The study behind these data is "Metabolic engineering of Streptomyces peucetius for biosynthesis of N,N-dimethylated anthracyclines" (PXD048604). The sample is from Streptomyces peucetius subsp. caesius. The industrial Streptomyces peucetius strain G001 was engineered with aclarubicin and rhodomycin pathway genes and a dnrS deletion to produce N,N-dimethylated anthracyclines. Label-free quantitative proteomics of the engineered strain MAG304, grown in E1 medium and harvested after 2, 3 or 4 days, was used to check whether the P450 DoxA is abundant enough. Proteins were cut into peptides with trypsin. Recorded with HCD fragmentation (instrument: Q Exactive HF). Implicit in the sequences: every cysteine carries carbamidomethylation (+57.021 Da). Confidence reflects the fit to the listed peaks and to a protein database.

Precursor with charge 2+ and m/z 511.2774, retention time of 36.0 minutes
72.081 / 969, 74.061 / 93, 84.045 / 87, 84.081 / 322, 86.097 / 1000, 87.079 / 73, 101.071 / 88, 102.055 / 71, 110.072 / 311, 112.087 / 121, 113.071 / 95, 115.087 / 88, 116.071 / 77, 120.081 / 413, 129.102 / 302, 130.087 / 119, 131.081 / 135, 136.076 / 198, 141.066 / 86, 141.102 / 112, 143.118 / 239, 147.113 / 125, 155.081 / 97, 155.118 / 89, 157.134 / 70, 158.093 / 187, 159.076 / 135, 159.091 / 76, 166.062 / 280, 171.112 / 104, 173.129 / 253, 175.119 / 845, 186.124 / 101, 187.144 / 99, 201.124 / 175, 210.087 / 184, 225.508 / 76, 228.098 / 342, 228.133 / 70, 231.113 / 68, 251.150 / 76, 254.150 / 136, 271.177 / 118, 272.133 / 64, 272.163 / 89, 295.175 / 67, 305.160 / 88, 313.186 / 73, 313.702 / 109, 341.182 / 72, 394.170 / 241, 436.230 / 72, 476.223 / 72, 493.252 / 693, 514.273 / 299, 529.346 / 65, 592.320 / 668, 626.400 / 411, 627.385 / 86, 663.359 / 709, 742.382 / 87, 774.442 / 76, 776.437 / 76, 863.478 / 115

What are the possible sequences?
1. GTSLAVGFNR	0.99

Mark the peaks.
imm(V) 72.081, imm(T) 74.061, imm(L/I) 86.097, imm(R-NH3) 112.087, imm(F) 120.081, a2+ 131.081, b2-H2O+ 141.066, int AV-CO 143.118, y1-NH3+ 158.093, b2+ 159.076, int AV 171.112, int SL-CO 173.129, y1+ 175.119, int SL 201.124, b3-H2O+ 228.098, int AVG 228.133, y2-NH3+ 272.133, b4-H2O+ 341.182, y3+ 436.230, y4-NH3+ 476.223, y4+ 493.252, y5+ 592.320, y6+ 663.359, y7+ 776.437, y8+ 863.478